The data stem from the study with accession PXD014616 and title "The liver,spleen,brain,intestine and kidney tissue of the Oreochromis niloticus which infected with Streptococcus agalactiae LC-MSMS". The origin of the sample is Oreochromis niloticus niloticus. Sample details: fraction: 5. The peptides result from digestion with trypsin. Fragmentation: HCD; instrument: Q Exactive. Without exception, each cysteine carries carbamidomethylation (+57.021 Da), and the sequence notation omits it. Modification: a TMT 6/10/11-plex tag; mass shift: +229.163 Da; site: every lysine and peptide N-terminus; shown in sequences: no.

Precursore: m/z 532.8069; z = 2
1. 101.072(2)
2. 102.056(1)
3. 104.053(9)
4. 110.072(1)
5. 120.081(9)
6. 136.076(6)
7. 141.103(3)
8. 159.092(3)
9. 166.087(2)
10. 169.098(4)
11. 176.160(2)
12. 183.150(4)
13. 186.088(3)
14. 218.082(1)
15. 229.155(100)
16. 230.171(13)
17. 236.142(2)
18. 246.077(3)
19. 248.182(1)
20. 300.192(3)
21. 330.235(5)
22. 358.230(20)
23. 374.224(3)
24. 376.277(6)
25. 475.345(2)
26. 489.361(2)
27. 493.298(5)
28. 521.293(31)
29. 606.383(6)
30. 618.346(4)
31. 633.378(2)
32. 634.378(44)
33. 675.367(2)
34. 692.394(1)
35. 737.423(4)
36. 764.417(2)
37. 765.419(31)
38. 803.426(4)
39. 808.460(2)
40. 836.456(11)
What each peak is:
  229.16 y2
  300.19 y3
  358.23 b1
  521.29 b2
  634.38 b3
  765.42 b4
  836.46 b5
  330.24 a1
  493.30 a2
  606.38 a3
  737.42 a4
  808.46 a5
  141.10 int. AP-CO
  169.10 int. AP
  101.07 imm(Q)
  104.05 imm(M)
  136.08 imm(Y)
  230.17 tag ion
Sequence: QYLMAPL
Posterior probability: 0.90
Monoisotopic mass: 1063.5939 Da | Precursor mass error: +5.0 ppm | Intensity explained: 83% | Bonds covered: 5 of 6 | Specificity: one end was not made by the enzyme | Stretches of unproven order: P6-L7